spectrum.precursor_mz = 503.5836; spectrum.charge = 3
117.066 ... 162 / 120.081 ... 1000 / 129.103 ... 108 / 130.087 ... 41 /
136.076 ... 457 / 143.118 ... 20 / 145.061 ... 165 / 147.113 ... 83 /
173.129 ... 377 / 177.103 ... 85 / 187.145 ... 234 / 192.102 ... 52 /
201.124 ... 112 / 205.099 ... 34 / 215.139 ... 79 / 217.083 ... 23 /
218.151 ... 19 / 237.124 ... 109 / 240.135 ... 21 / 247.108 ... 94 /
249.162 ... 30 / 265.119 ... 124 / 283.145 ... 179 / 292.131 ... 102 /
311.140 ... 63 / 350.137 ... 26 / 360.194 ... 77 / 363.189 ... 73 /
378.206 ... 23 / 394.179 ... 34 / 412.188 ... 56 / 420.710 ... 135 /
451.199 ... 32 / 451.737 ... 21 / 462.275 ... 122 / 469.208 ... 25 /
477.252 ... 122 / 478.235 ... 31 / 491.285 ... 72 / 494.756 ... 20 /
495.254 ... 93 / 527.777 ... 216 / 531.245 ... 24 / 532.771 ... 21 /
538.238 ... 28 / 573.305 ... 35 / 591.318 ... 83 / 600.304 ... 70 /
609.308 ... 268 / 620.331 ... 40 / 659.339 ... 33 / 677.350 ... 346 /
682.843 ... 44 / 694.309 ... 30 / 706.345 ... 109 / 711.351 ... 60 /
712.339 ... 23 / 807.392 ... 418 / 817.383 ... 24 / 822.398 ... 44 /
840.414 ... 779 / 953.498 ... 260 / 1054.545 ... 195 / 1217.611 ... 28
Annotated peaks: 117.066 (a2), 120.081 (immonium F), 129.103 (y1-H2O), 130.087 (y1-NH3), 136.076 (immonium Y), 145.061 (b2), 147.113 (y1), 177.103 (internal GF-CO), 187.145 (internal TI-CO), 205.099 (internal GF), 215.139 (internal TI), 217.083 (internal SE), 237.124 (internal YT-CO), 247.108 (internal YT-H2O), 265.119 (internal YT), 283.145 (internal FY-CO), 292.131 (b3), 311.140 (internal FY), 350.137 (internal YGE), 360.194 (internal YTI-H2O), 363.189 (y3), 378.206 (internal YTI), 394.179 (internal FYT-H2O), 412.188 (internal FYT), 420.710 (y7^2+), 469.208 (internal GFYT), 477.252 (y8^2+), 478.235 (internal YGEK), 491.285 (y4), 527.777 (y9^2+), 600.304 (y10-H2O^2+), 609.308 (y10^2+), 620.331 (y5), 659.339 (y6-H2O), 677.350 (y6), 682.843 (y11^2+), 711.351 (y12^2+), 822.398 (y7-H2O), 840.414 (y7), 953.498 (y8), 1054.545 (y9), 1217.611 (y10)
Best hit: SGFYTIYGEKSEK (0.99)
PTMs: none | Chemical formula: C69H101N15O23 | Error: +6.3 ppm | Protein match: Conserved hypothetical archaeal protein (MMP0344, Q6M0C7) | Position in protein: 190-202 | Species: Methanococcus maripaludis | Measured neutral mass: 1507.729 Da
Probably mixed in: SLTDEPFAK, 2+, precursor 504.26. Ions: 201.124 (b2), 218.151 (y2), 462.275 (y4), 591.318 (y5), 706.345 (y6), 807.392 (y7)

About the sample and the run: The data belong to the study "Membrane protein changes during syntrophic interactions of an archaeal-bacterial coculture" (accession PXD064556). Organisms in this study: Nitratidesulfovibrio vulgaris str. Hildenborough and Methanococcus maripaludis S2. Cleavage enzyme: trypsin. Tandem mass spectra were obtained on Orbitrap Exploris 480 by means of HCD fragmentation.